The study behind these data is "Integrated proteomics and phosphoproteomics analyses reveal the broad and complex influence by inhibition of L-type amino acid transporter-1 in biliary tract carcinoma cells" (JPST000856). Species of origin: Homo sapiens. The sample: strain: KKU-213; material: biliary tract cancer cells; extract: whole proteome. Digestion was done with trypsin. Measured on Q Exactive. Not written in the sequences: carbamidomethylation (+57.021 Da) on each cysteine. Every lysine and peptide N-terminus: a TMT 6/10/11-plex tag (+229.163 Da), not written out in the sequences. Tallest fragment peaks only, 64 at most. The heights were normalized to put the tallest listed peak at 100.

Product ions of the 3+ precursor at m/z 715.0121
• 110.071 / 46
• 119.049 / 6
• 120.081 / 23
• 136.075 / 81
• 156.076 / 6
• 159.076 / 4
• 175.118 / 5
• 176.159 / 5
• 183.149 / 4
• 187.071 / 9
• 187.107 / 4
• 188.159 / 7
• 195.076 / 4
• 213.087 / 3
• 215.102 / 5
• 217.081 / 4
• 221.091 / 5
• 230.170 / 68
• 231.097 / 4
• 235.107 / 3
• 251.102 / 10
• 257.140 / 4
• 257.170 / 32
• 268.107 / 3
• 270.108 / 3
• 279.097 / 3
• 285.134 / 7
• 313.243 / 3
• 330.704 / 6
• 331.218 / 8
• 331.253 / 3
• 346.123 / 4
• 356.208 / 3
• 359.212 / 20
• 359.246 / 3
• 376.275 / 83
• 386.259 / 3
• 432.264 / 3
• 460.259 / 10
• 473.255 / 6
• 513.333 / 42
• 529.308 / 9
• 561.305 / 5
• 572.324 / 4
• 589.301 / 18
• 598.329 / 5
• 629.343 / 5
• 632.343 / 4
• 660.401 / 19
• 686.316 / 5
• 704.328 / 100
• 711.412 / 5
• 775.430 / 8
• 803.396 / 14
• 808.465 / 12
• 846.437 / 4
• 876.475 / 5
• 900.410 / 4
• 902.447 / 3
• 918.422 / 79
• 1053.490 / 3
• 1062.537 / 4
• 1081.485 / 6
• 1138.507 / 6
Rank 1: ETEDVDYGETDFHK - 99%
Modifications: only the fixed ones
Cleavages seen: 13 of 13
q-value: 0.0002
Protein: Transmembrane protein 40 (TMEM40, Q8WWA1)
Location: 19-32
Observed mass: 2142.014 Da
Order not shown by the fragments: none
Peak labels:
110.071: imm H
120.081: imm F
136.075: imm Y
159.076: int GE-CO
187.071: int GE
187.107: int DV-CO
213.087: int TE-H2O
215.102: int DV
217.081: int TD
221.091: int YG
230.170: tag ion
231.097: int TE
251.102: int DY-CO
257.140: int FH-CO
257.170: y2(2+)
279.097: int DY
285.134: int FH
330.704: y3(2+)
331.218: a1
346.123: int TED
359.212: b1
359.246: y1-NH3
376.275: y1
432.264: a2
460.259: b2
513.333: y2
561.305: a3
589.301: b3
660.401: y3
686.316: b4-H2O
704.328: b4
775.430: y4
803.396: b5
876.475: y5
900.410: b6-H2O
918.422: b6
1053.490: a7
1062.537: y7
1081.485: b7
1138.507: b8